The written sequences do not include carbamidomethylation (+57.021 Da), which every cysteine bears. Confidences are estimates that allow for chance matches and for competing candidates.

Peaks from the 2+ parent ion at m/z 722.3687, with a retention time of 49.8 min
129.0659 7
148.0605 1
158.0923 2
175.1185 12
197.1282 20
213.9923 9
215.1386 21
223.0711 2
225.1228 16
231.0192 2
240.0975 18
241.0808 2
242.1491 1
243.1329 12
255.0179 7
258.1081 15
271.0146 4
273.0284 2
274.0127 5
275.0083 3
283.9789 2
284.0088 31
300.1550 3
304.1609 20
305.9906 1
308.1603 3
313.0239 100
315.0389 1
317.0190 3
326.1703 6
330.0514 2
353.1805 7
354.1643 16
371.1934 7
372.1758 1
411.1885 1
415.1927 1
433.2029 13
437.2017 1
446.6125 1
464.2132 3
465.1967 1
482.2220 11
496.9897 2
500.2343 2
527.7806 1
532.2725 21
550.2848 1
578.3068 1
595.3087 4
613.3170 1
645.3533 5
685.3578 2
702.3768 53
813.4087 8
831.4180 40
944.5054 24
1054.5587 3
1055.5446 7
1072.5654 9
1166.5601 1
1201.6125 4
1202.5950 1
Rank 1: ELEQLQ[Deamidated]GLVEER
Confidence in the match: 99%
Modified residues: deamidation on Q6 | Calculated monoisotopic mass: 1442.7253 Da | Mass error: -1.7 ppm | Bonds covered: 10 of 11 | Protein: Cilia- and flagella-associated protein 119 (CFAP119, A1A4V9) | Location: 289-300 | Order not fixed by the main ion series: E1-L2
Ions assigned: {"175.1185": "y1", "304.1609": "y2", "433.2029": "y3", "532.2725": "y4", "645.3533": "y5", "702.3768": "y6", "831.4180": "y7", "944.5054": "y8", "1072.5654": "y9", "1201.6125": "y10", "243.1329": "b2", "372.1758": "b3", "500.2343": "b4", "613.3170": "b5", "158.0923": "y1-NH3", "415.1927": "y3-H2O", "813.4087": "y7-H2O", "1054.5587": "y9-H2O", "1055.5446": "y9-NH3", "527.7806": "y9-H2O 2+", "225.1228": "b2-H2O", "354.1643": "b3-H2O", "482.2220": "b4-H2O", "595.3087": "b5-H2O", "215.1386": "a2", "240.0975": "internal-EQ-H2O", "242.1491": "internal-QL", "258.1081": "internal-EQ", "300.1550": "internal-LQ[Deamidated]G", "353.1805": "internal-LEQ-H2O", "371.1934": "internal-LEQ"}

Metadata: organism=Homo sapiens. Protein digestion was performed with trypsin. Fragmented using HCD.